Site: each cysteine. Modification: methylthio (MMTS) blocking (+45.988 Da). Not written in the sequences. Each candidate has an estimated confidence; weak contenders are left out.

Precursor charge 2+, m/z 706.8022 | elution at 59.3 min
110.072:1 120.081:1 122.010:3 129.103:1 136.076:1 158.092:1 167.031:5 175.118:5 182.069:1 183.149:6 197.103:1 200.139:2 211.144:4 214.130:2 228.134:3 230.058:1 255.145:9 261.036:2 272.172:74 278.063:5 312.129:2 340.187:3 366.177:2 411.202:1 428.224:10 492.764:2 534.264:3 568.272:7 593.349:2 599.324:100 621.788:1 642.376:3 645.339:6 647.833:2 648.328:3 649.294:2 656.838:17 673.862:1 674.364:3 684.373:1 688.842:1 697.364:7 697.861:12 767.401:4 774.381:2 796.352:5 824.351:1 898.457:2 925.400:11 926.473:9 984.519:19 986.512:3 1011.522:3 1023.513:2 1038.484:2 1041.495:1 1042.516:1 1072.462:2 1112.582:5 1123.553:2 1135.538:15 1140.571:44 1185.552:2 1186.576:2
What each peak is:
175.12	y1
534.26	y5
649.29	y6
796.35	y7
925.40	y8
1038.48	y9
1135.54	y10
568.27	y10(2+)
278.06	b2
158.09	y1-NH3
261.04	b2-NH3
122.01	a1
120.08	F immonium
Sequence: CQPIEFDSTGNR
Chance of being right: 90%
Close rivals: none close
Molecular formula: C57H89N17O21S2; Monoisotopic mass: 1411.5860 Da; Error: +2.7 ppm

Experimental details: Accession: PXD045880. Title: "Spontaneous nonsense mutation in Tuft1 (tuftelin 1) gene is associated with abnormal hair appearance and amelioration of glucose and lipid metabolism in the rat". The sample originates from Rattus norvegicus. Recorded for this sample: strain: BXH6 recombinant inbred; material: liver; genotype: wild type. Cleavage enzyme: trypsin. Instrument and fragmentation method: Orbitrap Exploris 480, HCD.